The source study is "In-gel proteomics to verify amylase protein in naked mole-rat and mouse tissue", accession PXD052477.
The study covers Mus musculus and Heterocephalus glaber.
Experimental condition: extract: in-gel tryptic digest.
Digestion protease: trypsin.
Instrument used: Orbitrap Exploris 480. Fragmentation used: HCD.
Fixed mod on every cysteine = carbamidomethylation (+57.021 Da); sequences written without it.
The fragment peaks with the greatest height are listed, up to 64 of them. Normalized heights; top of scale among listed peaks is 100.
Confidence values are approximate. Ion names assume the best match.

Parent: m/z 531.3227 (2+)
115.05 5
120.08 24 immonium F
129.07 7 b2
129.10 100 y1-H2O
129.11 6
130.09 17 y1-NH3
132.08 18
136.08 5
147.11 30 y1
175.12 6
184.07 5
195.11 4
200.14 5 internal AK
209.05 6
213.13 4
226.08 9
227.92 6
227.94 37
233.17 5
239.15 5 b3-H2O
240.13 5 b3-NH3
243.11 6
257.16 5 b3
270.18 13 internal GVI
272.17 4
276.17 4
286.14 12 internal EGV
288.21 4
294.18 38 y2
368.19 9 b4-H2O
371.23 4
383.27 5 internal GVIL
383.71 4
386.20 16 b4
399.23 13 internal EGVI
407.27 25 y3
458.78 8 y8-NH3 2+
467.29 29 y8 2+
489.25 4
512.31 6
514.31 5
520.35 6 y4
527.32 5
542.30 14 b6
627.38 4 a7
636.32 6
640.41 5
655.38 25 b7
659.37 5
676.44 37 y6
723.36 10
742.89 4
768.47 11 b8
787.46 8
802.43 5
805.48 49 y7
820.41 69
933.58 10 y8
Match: GAKEGVILFK (very strong)
Calculated mass: 1060.6281 Da
Precursor error: +2.6 ppm
Explained intensity: 66%
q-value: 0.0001
Precursor neutral mass: 1060.631 Da
Order taken from the database: G1-A2, G5-V6